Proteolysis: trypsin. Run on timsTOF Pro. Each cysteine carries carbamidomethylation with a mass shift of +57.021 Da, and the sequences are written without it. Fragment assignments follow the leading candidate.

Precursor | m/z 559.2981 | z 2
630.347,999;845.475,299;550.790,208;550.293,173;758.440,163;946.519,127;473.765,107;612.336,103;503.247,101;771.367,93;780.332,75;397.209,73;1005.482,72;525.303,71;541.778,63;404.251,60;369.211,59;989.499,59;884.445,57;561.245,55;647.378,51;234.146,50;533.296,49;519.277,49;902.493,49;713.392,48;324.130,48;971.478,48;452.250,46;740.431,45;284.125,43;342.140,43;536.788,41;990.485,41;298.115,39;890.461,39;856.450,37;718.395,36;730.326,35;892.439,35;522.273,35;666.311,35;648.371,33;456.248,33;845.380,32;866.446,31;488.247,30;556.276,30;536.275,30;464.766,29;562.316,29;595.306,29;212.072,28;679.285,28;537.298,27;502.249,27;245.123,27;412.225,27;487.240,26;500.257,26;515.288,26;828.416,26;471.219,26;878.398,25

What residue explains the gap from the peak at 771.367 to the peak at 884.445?
Gap 113.078: leucine or isoleucine (L/I), residue mass 113.084.

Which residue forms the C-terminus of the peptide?
Lysine, symbol K.

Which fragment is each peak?
234.146 y2 | 404.251 y4 | 533.296 y5 | 630.347 y6 | 758.440 y7 | 845.475 y8 | 946.519 y9 | 473.765 y9 2+ | 488.247 b5 | 771.367 b8 | 884.445 b9 | 971.478 b10 | 515.288 y5-H2O | 612.336 y6-H2O | 740.431 y7-H2O | 464.766 y9-H2O 2+ | 522.273 y10-NH3 2+ | 342.140 b4-H2O | 471.219 b5-NH3 | 866.446 b9-H2O | 245.123 a3 | 856.450 a9 | 550.293 precursor-H2O 2+ | 550.790 precursor-NH3 2+ | 284.125 internal PEG | 397.209 internal PEGL

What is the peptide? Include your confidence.
GNTSKPEGLSK
Confidence: near certain
Lower-ranked matches: none

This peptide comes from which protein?
Urease (EDS130_LOCUS11544, A0A814BWJ3, Adineta ricciae), residues 468 to 478 (other genes whose proteins hold it: 1).

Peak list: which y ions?
y2, y4, y5, y6, y7, y8 and y9.